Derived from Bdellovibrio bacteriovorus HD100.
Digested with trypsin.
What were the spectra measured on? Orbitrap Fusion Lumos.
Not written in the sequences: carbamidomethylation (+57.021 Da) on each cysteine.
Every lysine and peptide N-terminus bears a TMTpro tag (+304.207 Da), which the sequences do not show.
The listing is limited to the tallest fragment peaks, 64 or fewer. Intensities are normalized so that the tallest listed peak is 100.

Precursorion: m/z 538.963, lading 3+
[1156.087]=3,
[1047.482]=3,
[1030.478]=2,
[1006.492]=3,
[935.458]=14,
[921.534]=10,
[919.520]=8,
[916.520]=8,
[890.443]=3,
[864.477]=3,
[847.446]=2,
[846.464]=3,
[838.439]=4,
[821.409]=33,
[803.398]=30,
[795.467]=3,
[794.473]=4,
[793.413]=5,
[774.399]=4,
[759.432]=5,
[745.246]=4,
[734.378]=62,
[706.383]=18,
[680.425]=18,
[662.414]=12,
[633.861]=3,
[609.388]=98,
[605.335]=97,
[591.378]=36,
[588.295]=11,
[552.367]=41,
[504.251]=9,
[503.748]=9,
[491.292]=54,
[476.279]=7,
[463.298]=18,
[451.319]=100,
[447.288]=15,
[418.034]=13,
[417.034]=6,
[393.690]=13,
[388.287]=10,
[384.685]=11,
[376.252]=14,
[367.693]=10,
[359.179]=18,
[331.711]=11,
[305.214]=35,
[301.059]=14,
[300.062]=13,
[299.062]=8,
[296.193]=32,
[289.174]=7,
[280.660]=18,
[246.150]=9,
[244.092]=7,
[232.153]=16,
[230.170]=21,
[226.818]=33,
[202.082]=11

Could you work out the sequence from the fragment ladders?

A precursor at m/z 538.963 with charge 3+ means a neutral mass of 1613.867 Da.

The y ions, taken from the C-terminus, build up from water plus a proton (19.018):
y1 451.319: +432.301 = K(+304.21)
y2 552.367: +101.048 = T
y3 609.388: +57.021 = G
y4 680.425: +71.037 = A
y5 794.473: +114.048 = N
Gap from the last y ion to MH+: 820.40 = an open gap

The b ions, taken from the N-terminus, build up from a proton (1.007):
b1 491.292: +490.285 = W with the terminal +304.21
b2 605.335: +114.043 = N
b3 734.378: +129.043 = E
b4 821.409: +87.031 = S
b5 935.458: +114.049 = N
b6 1006.492: +71.034 = A
Going from the last b ion to the whole peptide (MH+ minus water): 590.37 = an open gap

Peptide match WNESNAGTK; calc. mass 1613.866 Da.

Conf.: confident
Explained peaks:
internal SN	202.082
internal NE	244.092
y3-H2O(2+)	296.193
intact tag	305.214
y4-H2O(2+)	331.711
y1	451.319
a1	463.298
b1	491.292
y2	552.367
y3-H2O	591.378
b2	605.335
y3	609.388
y4-H2O	662.414
y4	680.425
a3	706.383
b3	734.378
a4	793.413
y5	794.473
b4-H2O	803.398
b4	821.409
y6-NH3	864.477
b5	935.458
b6	1006.492